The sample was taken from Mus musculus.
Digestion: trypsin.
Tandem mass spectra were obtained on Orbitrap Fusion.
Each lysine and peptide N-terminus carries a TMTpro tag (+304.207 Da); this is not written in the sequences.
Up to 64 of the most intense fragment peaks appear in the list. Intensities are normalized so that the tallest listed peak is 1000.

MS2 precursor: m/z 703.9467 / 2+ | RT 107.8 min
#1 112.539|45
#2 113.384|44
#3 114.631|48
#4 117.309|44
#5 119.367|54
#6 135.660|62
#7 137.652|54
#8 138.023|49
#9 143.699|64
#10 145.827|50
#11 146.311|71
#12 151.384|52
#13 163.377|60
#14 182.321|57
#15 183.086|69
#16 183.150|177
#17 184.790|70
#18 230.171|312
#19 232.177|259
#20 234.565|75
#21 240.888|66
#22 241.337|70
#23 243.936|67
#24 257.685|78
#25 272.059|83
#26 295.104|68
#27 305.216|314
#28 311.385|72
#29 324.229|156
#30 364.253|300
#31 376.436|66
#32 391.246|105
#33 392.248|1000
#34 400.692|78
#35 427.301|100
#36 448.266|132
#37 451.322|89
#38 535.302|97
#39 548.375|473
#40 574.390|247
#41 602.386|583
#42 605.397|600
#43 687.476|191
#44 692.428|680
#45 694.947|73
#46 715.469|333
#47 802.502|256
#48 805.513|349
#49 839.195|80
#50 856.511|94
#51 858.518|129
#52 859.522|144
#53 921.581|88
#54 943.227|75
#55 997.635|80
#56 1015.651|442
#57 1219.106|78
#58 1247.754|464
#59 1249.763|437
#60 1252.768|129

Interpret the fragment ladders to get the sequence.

Precursor m/z = 703.9467, charge = 2+, neutral mass = 1405.879 Da.

Reading from the C-terminal end, the y series starts at water plus a proton (19.018):
y1 451.322: +432.304 = K(+304.21)
y2 548.375: +97.053 = P
y3 605.397: +57.022 = G
y4 692.428: +87.031 = S
y5 805.513: +113.085 = L/I
y7 1015.651: +210.138 = a gap that could be L/I + P
Going from the last y ion to the whole peptide (MH+): 391.24 = S with the terminal +304.21

b-ion series, N-terminus onward, starting at 1.007 (a proton):
b1 392.248: +391.241 = S with the terminal +304.21
b3 602.386: +210.138 = a gap that could be L/I + P
b4 715.469: +113.083 = L/I
b5 802.502: +87.033 = S
b6 859.522: +57.020 = G
Last b ion to MH+ minus water: 529.35 = a gap that could be K(+304.21) + P

Together the steps give S[gap 210.138]LSGPK, with each open stretch written as its mass. Any L could be I.

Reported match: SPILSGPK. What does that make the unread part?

210.138: PI, 210.137 by calculation
Its calculated mass is 1405.879 Da, and the precursor gives 1405.879.

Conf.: secure
Fragment assignments: cleaved tag 305.216 | int. PIL 324.229 | a1+ 364.253 | b1+ 392.248 | y1+ 451.322 | y2+ 548.375 | a3+ 574.390 | b3+ 602.386 | y3+ 605.397 | a4+ 687.476 | y4+ 692.428 | precursor-H2O++ 694.947 | b4+ 715.469 | b5+ 802.502 | y5+ 805.513 | b6+ 859.522 | y7-H2O+ 997.635 | y7+ 1015.651